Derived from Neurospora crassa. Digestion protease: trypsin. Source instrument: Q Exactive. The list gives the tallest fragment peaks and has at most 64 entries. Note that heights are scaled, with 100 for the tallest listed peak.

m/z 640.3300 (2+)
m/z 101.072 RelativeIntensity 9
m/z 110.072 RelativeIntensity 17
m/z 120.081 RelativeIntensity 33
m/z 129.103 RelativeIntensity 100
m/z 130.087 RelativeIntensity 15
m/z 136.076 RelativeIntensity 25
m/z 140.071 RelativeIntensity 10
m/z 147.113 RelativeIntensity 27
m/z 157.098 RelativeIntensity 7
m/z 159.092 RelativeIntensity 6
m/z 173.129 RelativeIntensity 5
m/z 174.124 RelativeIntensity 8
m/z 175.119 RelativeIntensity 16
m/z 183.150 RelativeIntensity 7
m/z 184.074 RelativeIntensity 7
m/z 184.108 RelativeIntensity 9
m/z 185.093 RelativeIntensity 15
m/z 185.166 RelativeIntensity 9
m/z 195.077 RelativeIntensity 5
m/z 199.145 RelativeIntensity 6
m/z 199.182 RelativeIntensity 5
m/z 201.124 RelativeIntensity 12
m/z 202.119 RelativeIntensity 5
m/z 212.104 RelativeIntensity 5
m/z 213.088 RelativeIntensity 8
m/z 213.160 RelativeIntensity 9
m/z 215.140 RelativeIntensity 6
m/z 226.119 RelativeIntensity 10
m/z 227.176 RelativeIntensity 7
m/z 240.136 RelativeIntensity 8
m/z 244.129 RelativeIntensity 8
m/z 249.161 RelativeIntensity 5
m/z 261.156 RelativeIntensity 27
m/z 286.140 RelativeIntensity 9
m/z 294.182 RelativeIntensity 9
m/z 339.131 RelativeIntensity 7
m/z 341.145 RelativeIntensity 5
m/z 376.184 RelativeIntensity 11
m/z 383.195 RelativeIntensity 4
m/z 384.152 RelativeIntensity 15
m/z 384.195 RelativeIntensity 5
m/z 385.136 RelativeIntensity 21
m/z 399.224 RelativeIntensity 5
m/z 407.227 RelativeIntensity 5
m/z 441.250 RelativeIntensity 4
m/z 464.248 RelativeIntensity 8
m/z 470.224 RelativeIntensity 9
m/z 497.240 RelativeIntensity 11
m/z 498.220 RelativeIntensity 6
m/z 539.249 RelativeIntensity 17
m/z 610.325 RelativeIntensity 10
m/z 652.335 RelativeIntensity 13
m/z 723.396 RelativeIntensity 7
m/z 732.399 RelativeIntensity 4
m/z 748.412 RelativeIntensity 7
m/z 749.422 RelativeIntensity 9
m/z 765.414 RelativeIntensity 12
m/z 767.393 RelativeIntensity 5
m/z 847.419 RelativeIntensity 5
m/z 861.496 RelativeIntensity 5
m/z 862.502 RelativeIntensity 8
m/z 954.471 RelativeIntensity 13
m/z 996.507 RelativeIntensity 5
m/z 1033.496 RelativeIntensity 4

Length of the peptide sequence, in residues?
Its length is 11 residues.

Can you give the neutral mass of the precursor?
Using (m/z − 1.00728) × 2, the mass is 1278.645 Da.

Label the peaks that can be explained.
101.072 -> a1, 129.103 -> y1-H2O, 130.087 -> y1-NH3, 136.076 -> imm. Y, 147.113 -> y1, 202.119 -> a2, 212.104 -> b2-H2O, 213.088 -> b2-NH3, 244.129 -> y2-NH3, 261.156 -> y2, 286.140 -> int. GDI, 376.184 -> y3, 384.152 -> b4-H2O, 385.136 -> b4-NH3, 399.224 -> int. GDIL, 497.240 -> b5-H2O, 498.220 -> b5-NH3, 539.249 -> y4, 610.325 -> b6-H2O, 652.335 -> y5, 723.396 -> b7-H2O, 765.414 -> y6

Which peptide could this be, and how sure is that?
QTGDILLYDNK, probability 0.99